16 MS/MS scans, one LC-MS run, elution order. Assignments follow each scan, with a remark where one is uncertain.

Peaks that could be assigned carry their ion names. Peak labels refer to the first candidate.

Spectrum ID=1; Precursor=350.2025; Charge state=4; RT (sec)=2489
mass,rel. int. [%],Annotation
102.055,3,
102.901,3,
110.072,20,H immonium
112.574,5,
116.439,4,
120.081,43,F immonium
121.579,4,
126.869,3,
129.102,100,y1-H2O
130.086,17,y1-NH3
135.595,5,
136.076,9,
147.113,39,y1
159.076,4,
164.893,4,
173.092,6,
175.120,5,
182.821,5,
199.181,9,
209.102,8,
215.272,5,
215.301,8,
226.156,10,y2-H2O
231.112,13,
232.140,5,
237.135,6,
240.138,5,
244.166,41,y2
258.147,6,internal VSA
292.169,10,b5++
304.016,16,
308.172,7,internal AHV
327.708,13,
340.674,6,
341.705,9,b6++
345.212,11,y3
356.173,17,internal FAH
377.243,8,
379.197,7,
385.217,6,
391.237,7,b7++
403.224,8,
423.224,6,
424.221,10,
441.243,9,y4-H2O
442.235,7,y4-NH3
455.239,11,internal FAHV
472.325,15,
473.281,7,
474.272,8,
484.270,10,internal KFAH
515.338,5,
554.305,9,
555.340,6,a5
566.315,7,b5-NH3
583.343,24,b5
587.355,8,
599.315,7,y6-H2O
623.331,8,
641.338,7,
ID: VKFAHVVSANTPK
Confidence: 0.90
Stretches of unproven order: V1-H5, S8-N10

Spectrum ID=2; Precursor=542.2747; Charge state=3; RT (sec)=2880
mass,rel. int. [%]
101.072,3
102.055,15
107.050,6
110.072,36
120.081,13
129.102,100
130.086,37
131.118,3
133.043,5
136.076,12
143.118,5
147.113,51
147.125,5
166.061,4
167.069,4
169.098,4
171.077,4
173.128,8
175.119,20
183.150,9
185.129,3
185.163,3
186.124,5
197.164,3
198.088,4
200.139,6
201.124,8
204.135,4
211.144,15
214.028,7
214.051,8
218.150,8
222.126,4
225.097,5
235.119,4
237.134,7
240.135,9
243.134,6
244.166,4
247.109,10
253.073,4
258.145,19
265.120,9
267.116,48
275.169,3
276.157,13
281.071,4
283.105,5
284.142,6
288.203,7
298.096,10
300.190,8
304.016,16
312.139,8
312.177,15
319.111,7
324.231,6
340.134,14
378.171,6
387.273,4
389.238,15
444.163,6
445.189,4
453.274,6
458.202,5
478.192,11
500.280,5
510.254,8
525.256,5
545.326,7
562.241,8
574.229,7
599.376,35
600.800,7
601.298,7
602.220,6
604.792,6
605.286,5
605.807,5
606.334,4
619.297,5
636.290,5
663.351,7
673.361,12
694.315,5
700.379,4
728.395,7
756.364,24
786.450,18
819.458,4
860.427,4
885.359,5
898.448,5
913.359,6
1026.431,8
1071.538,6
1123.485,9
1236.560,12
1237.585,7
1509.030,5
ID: none found

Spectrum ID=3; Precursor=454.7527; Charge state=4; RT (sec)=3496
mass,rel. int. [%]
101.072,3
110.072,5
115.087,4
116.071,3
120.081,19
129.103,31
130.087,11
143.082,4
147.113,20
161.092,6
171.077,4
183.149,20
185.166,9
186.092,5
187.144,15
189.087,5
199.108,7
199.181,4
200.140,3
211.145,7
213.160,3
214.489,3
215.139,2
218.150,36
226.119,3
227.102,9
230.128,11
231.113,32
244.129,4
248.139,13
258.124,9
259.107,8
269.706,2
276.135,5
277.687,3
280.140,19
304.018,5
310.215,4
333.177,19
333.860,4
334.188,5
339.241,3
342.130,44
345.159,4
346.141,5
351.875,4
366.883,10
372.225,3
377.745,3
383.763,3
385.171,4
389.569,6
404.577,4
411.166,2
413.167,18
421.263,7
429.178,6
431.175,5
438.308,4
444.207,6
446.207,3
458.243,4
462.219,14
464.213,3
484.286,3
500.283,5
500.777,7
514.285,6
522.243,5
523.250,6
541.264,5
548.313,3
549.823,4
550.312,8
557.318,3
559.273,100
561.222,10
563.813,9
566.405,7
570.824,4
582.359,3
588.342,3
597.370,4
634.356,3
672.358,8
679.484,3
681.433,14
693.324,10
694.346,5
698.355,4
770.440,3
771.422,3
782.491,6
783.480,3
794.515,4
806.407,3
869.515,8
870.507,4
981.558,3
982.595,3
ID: not identified

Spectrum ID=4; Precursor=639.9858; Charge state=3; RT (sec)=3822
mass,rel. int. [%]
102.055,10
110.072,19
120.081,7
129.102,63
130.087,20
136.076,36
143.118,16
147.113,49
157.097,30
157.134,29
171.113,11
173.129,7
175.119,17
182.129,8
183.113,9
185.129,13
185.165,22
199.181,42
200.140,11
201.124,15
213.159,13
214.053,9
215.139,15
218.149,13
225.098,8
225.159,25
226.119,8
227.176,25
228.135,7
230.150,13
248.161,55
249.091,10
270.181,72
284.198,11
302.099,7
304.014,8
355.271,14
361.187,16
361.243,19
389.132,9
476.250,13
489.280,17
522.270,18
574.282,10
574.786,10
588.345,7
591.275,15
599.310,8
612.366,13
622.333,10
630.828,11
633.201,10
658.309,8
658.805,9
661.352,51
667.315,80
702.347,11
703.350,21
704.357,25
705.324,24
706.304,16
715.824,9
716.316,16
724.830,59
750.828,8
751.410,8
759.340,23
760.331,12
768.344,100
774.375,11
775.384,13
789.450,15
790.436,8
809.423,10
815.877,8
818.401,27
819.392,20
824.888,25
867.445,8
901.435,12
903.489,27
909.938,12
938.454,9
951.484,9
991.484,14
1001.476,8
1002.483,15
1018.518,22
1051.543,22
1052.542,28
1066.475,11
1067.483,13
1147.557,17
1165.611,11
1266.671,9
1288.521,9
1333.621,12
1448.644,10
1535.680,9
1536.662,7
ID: no confident match

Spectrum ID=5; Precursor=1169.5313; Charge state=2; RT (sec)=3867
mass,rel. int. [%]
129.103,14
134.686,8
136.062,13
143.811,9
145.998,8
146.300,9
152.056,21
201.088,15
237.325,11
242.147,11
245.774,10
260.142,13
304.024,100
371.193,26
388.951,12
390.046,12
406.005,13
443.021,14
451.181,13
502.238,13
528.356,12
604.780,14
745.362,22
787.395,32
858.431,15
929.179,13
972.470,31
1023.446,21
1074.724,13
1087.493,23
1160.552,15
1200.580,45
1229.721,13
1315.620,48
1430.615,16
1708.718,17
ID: unassigned

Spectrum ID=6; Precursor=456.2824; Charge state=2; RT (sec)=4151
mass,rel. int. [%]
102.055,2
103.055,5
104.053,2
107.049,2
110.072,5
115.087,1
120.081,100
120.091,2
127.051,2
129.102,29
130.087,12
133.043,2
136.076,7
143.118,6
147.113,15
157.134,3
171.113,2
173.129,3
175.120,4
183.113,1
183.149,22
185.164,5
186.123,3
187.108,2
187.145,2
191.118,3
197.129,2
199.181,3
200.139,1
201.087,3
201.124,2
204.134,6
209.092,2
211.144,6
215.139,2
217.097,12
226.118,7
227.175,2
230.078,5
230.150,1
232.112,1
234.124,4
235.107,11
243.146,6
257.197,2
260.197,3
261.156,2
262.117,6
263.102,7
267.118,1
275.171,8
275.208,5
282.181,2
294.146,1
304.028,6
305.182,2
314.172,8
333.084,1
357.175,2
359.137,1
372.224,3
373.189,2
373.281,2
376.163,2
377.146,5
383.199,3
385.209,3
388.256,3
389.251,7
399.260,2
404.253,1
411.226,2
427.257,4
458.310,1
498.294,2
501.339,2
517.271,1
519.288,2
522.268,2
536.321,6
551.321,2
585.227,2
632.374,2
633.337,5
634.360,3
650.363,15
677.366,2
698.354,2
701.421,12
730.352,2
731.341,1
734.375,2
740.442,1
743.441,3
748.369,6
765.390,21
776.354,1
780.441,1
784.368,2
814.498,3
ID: unidentified

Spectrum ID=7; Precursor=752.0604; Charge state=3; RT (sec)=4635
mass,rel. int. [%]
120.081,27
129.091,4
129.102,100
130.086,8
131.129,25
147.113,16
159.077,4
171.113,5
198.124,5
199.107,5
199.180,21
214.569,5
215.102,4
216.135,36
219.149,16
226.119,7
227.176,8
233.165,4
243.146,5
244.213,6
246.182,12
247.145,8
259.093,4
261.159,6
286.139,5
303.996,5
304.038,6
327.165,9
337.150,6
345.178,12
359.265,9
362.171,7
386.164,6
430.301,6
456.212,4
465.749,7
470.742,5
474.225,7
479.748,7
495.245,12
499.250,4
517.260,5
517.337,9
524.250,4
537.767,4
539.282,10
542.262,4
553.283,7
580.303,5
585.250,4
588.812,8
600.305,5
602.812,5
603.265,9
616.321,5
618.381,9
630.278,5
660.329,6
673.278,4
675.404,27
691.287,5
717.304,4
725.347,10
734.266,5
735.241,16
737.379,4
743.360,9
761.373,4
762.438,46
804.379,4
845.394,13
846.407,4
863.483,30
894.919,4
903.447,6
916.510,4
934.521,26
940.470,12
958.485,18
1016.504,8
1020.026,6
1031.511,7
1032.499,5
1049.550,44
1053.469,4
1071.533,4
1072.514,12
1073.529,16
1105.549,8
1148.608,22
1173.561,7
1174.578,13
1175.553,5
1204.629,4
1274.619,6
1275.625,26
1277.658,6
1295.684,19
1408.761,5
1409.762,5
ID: no peptide assigned

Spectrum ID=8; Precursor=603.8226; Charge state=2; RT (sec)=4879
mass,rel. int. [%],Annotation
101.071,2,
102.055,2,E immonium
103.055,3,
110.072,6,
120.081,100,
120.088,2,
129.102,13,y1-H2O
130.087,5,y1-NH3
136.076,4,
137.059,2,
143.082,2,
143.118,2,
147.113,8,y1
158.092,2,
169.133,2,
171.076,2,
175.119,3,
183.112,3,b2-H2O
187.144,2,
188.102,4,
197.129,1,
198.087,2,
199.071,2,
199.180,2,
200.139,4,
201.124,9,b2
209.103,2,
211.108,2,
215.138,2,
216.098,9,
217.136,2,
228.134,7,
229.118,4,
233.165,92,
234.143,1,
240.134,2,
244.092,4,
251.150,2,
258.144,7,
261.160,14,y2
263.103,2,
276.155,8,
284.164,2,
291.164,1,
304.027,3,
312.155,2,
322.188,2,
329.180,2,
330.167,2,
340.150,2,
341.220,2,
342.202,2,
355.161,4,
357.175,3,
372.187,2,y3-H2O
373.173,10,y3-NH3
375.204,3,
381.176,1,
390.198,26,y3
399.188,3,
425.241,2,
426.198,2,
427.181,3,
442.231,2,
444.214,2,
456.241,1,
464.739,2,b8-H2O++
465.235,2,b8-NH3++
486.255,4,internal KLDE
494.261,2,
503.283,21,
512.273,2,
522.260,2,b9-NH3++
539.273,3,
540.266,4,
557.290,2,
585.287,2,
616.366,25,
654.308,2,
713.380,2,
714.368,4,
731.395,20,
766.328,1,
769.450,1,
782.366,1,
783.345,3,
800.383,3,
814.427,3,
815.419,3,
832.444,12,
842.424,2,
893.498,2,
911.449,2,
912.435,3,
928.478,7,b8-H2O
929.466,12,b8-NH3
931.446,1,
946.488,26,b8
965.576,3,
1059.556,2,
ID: LSM[Oxidation]LKLDENK
Confidence: 0.30

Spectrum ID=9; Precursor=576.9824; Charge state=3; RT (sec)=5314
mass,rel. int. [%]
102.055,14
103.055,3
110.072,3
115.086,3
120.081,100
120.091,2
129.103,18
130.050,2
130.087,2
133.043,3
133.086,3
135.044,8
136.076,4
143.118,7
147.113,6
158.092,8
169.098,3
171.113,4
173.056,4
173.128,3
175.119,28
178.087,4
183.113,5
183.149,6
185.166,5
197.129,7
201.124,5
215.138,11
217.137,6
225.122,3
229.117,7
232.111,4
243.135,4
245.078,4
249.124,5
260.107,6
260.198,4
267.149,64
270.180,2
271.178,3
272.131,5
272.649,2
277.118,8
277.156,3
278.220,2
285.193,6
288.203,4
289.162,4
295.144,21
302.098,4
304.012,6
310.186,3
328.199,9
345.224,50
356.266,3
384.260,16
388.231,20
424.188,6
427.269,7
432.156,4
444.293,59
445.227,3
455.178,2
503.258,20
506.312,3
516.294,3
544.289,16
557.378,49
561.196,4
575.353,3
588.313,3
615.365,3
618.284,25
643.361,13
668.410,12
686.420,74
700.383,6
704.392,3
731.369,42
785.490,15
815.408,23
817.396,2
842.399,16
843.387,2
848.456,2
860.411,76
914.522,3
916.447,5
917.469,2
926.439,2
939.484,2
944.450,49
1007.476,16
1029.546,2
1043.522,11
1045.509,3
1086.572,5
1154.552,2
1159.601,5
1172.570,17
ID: no peptide assigned
A peptide near this m/z would explain some peaks: FFELDDVNR [z=2] - 175.119 y1, 289.162 y2, 295.144 b2, 388.231 y3, 424.188 b3, 503.258 y4, 618.284 y5, 731.369 y6, 860.411 y7, 1007.476 y8

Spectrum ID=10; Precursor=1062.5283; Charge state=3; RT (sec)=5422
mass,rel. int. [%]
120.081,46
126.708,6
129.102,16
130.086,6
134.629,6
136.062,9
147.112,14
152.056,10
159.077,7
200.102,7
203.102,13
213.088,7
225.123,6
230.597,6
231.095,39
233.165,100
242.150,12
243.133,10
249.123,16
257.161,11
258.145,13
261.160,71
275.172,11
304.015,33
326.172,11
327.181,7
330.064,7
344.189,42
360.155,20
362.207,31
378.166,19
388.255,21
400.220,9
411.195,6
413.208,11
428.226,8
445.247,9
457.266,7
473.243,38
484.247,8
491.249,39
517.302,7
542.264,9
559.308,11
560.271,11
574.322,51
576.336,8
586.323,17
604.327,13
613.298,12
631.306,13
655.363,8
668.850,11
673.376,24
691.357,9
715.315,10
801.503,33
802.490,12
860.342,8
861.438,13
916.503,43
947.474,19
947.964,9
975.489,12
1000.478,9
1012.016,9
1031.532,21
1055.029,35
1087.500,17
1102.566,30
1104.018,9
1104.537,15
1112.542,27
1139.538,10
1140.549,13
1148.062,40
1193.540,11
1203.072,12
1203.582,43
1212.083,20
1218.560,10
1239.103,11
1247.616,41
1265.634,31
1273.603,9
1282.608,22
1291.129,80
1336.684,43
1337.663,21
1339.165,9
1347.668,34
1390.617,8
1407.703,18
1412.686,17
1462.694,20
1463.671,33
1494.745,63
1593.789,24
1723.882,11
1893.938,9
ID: no confident match

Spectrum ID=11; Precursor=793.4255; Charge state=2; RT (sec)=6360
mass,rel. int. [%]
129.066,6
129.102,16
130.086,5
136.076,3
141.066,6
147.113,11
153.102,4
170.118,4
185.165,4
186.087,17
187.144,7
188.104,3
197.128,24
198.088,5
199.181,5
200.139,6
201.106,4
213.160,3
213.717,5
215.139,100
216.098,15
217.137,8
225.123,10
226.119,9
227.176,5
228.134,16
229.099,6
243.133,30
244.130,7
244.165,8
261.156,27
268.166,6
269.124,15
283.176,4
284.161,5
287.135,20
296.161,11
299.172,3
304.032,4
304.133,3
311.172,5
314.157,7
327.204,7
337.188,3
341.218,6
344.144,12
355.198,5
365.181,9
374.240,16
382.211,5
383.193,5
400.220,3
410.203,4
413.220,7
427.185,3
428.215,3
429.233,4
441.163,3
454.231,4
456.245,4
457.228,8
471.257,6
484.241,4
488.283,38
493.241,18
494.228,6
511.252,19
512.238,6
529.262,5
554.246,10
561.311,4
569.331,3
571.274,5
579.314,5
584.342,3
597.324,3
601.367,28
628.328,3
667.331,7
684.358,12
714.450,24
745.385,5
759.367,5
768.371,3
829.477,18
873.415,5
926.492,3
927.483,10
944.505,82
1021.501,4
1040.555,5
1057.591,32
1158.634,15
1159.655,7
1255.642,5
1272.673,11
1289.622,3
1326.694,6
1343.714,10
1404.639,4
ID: no peptide assigned

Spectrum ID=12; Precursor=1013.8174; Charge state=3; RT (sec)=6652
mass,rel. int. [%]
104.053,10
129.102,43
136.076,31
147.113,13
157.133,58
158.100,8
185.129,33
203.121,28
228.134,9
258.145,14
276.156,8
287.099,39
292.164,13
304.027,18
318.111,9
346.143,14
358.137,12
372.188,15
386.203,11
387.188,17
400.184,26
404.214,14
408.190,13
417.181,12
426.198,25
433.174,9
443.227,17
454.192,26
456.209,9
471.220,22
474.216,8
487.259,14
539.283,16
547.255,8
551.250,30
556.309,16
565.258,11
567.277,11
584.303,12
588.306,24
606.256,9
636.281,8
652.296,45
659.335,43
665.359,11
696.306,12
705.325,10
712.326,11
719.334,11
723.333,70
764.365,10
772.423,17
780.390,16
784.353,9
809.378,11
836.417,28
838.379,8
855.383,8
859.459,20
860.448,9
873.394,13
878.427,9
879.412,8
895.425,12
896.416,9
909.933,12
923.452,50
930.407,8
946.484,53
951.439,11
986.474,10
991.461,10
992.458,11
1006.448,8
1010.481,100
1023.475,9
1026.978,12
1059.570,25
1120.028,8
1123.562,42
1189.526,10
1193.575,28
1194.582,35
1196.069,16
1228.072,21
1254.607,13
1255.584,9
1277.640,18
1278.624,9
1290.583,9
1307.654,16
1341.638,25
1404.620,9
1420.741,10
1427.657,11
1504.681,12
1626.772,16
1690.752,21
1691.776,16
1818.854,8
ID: no reliable match

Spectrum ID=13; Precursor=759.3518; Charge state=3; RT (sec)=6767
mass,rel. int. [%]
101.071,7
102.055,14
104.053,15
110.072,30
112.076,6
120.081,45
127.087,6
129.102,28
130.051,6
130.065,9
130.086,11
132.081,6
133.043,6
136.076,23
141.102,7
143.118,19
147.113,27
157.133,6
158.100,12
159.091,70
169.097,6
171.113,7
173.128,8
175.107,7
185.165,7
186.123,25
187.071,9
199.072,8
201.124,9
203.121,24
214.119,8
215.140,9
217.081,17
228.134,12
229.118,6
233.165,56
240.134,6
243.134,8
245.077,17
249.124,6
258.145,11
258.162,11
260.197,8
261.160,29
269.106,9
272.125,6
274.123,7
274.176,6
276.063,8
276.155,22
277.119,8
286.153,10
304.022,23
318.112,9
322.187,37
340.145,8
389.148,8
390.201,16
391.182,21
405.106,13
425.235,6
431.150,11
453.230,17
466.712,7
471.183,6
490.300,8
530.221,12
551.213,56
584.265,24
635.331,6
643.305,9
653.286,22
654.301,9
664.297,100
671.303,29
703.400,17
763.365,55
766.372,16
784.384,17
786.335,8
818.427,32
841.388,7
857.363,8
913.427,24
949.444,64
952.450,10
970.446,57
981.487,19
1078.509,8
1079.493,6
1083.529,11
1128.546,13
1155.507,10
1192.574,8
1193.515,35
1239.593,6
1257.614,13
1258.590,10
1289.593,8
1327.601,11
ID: no reliable match

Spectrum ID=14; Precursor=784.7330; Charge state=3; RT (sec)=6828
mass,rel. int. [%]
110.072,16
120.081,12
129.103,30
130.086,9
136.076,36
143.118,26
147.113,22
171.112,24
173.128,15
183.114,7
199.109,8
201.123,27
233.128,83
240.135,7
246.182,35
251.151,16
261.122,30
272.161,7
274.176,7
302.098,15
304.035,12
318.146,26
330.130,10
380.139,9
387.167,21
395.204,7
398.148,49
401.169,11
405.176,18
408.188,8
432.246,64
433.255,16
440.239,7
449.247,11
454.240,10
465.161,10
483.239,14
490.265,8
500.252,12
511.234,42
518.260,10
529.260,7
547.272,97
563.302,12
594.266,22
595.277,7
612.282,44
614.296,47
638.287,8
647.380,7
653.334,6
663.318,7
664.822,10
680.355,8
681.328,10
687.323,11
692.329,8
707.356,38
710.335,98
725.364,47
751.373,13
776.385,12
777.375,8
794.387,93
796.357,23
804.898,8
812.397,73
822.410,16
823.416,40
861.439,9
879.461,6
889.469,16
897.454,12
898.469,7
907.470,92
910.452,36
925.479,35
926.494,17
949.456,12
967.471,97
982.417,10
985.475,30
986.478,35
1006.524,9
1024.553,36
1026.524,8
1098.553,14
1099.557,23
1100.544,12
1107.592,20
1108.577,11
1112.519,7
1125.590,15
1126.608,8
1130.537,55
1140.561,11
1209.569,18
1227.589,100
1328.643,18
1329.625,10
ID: unidentified

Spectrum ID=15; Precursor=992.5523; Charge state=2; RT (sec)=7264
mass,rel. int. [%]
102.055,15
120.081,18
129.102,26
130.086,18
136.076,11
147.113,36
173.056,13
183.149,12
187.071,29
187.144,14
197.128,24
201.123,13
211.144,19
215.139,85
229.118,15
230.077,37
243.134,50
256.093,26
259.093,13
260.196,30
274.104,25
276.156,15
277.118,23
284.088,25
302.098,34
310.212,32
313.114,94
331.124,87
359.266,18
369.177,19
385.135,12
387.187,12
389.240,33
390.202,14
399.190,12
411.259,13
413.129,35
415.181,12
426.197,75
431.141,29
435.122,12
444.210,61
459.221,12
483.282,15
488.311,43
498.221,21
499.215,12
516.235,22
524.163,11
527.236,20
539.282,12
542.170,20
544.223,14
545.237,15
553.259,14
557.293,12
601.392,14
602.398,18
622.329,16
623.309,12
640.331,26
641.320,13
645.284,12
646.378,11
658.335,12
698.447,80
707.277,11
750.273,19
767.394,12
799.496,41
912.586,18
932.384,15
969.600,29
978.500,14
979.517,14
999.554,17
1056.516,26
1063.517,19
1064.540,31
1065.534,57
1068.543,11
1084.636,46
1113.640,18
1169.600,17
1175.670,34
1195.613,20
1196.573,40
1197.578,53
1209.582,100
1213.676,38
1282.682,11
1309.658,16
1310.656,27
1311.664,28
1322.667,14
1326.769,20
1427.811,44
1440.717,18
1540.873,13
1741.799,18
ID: not identified

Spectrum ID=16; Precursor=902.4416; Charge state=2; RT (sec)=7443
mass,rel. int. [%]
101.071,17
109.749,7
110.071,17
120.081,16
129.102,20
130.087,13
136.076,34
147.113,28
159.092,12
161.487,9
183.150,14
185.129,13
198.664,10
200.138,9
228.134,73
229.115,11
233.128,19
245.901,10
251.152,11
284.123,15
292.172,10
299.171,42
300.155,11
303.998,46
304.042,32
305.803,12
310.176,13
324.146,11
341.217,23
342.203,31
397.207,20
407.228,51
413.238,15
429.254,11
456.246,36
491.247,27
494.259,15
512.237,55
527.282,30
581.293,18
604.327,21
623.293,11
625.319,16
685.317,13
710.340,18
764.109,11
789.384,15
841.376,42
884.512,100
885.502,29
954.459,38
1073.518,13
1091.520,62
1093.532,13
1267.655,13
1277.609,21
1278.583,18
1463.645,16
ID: no confident match

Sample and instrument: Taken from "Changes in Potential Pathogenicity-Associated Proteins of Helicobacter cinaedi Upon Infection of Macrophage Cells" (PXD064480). The sample was sourced from Helicobacter cinaedi CCUG 18818 = ATCC BAA-847. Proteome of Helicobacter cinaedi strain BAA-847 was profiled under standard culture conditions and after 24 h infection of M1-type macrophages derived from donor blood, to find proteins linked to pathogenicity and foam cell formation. Sample conditions: strain: ATCC BAA-847. Digestion was done with trypsin. For these measurements the instrument was Q Exactive HF.